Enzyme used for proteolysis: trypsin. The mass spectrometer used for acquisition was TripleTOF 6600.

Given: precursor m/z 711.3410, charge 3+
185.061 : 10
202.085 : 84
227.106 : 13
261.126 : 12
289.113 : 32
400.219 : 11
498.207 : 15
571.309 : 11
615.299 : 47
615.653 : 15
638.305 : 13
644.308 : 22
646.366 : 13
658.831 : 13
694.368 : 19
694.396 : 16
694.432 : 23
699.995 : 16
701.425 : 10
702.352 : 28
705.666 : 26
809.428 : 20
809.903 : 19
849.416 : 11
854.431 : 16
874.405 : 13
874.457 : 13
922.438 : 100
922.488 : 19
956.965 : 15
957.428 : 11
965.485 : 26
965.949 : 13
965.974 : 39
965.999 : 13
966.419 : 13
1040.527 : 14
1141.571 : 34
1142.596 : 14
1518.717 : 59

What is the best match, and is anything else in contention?
SNSPEVDYVTWAHNGQTVK, 99%

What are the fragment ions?
646.366 y6; 854.431 y8 +AH; 1040.527 y9 +W; 1141.571 y10 +T; 571.309 y10(2+); 702.352 y12(2+) +YV; 1518.717 y13 +D; 809.428 y14(2+) +V; 922.438 y16(2+) +PE; 615.299 y16(3+); 965.974 y17(2+) +S; 644.308 y17(3+); 202.085 b2 +SN; 289.113 b3 +S; 956.965 y17-18(2+); 957.428 y17-17(2+); 185.061 b2-17; 261.126 a3; 705.666 p-17(3+); 227.106 internal-PE